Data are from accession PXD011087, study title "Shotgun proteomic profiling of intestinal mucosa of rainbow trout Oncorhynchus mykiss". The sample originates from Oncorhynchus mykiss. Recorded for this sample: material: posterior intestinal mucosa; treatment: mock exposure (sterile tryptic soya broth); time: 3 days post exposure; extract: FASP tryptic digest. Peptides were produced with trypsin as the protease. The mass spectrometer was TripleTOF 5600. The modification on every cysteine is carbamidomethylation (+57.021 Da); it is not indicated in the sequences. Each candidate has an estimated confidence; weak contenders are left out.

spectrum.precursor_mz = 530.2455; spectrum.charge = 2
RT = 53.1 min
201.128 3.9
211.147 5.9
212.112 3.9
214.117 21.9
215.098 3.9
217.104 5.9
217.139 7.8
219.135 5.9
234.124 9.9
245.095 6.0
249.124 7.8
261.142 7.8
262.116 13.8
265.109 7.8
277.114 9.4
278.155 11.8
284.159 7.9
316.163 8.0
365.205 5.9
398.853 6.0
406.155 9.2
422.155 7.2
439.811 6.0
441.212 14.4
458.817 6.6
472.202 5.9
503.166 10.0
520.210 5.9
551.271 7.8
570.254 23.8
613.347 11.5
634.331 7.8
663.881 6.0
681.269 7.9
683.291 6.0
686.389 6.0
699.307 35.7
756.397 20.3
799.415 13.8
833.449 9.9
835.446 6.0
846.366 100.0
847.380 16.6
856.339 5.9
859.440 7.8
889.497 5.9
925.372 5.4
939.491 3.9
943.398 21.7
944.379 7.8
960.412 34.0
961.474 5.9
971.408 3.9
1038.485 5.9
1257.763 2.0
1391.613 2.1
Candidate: VNFEEYMK
Probability: 0.99
Close rivals: nothing close
Mods: none | Calculated monoisotopic mass: 1058.4743 Da | Cleavages seen: 6 of 7 | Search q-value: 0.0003 | Source protein: S100 calcium binding protein U (GSONMT00064277001, A0A060VP17) | Residues: 63-70 | Residues the ladder does not order: M7-K8
Fragment ions: 846.366 = y6 | 699.307 = y5 | 960.412 = y7 | 570.254 = y4 | 214.117 = b2 | 943.398 = y7-NH3 | 441.212 = y3 | 262.116 = internal NF | 278.155 = y2 | 234.124 = internal NF-CO | 422.155 = internal EEY | 472.202 = y7-NH3 2+